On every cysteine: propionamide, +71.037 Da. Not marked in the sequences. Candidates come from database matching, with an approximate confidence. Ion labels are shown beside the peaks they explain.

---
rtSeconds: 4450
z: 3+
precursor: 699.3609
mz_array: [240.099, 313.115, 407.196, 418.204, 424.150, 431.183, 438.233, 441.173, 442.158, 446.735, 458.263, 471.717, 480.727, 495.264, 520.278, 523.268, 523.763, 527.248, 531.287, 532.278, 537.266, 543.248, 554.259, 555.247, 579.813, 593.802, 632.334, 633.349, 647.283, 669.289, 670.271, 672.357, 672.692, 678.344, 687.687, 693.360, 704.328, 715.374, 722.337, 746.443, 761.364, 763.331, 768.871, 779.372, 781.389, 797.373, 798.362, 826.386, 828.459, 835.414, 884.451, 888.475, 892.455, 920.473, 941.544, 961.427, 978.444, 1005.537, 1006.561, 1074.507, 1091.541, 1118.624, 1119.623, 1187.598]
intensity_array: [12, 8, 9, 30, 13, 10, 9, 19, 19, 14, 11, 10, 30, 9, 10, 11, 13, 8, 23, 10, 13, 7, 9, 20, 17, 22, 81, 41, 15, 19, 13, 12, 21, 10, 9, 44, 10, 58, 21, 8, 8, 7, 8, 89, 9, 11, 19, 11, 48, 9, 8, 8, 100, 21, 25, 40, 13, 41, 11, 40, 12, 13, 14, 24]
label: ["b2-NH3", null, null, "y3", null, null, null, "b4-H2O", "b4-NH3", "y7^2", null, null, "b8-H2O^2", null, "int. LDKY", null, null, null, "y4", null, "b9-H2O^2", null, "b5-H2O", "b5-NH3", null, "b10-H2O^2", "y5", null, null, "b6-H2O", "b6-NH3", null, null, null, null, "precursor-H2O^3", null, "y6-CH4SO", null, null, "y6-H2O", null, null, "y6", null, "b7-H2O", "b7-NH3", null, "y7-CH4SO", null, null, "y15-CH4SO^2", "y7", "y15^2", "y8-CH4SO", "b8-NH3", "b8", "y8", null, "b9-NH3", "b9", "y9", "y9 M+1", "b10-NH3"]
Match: QQSDLDKYIILM(+15.99)TLQDR - 99%
PTMs: oxidation on M12 | Molecular formula: C90H150N24O31S | Calculated monoisotopic mass: 2095.0620 Da | Error: -0.5 ppm | Backbone bonds with an ion: 8 of 16 | From protein: NADP-dependent malic enzyme, mitochondrial (ME3, Q16798) | Taxon: Homo sapiens | Residues the ladder does not order: S3-Y8, Q15-R17

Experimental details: Source species: Homo sapiens. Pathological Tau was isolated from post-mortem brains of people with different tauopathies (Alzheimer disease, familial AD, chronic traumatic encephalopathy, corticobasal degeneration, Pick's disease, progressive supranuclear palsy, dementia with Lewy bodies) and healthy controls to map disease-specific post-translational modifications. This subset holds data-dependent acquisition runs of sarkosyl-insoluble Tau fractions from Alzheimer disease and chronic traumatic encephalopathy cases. Conditions of this sample: material: cerebral cortex; clinical group: chronic traumatic encephalopathy; extract: sarkosyl-insoluble fraction. Cleaved with trypsin. Data were collected on timsTOF Pro.